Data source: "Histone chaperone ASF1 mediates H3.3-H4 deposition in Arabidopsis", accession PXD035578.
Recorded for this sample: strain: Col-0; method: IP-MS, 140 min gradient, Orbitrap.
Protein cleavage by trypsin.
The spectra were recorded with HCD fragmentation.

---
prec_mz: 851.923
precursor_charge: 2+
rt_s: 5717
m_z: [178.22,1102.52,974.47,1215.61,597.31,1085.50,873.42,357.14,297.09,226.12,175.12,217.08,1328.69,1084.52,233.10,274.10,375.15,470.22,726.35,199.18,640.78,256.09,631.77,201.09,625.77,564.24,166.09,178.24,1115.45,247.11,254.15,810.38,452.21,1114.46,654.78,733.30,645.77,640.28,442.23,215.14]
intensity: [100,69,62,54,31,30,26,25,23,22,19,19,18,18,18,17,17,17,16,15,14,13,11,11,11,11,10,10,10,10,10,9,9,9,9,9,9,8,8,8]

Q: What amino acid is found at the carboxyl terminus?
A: Arginine [R].

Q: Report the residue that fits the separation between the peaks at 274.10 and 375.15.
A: A gap of 101.05 fits threonine (T), residue mass 101.05.

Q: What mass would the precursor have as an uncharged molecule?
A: With 1.00728 as the proton mass, (m/z − 1.00728) × 2 = 1701.831 Da.

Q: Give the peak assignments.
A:
175.12	y1
597.31	y5
726.35	y6
873.42	y7
974.47	y8
1102.52	y9
1215.61	y10
1328.69	y11
217.08	b2
274.10	b3
375.15	b4
1084.52	y9-H2O
1085.50	y9-NH3
256.09	b3-H2O
357.14	b4-H2O
470.22	b5-H2O
215.14	int(TL)

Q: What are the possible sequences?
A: TDGTLLQTFEGHLDR
Est. probability: 0.99

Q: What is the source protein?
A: U4/U6 small nuclear ribonucleoprotein PRP4-like protein (LIS, O22212), residues 327 to 341 (other genes whose proteins hold it: 1).

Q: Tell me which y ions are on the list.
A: y1, y5, y6, y7, y8, y9, y10 and y11.

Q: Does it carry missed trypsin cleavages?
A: No missed sites.

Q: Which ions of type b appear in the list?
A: b2, b3 and b4.